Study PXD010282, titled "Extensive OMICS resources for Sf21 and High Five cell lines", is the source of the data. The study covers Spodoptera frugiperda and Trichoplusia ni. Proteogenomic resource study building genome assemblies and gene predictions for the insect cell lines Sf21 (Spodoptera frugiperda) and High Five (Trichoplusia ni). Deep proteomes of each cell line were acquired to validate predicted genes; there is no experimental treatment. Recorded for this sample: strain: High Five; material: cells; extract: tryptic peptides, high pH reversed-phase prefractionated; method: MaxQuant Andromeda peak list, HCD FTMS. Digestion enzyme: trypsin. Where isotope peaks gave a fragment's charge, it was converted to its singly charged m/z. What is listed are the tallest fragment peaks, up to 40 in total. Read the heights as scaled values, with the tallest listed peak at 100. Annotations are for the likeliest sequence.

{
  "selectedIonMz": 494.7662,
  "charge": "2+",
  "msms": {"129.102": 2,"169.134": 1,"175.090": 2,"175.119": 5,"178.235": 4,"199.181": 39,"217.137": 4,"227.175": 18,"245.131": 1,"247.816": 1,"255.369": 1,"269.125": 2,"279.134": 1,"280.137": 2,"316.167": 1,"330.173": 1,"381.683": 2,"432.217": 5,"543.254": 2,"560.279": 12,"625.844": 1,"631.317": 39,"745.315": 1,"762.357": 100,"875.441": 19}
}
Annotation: 175.119 = y1 +R | 432.217 = y3 +QE | 560.279 = y4 +Q | 631.317 = y5 +A | 762.357 = y6 +M | 381.683 = y6^2 | 875.441 = y7 +L | 227.175 = b2 +LL | 543.254 = y4-NH3 | 199.181 = a2 | 217.137 = internal LM-CO | 245.131 = internal LM | 316.167 = internal LMA
Proposed peptide: LLMAQQER
Est. probability: 99%
PTMs: none
Formula: C41H73N13O13S
Error: +0.7 ppm
Matched intensity: 93%
Bond coverage: 6 of 7
Order not fixed by the main ion series: Q6-E7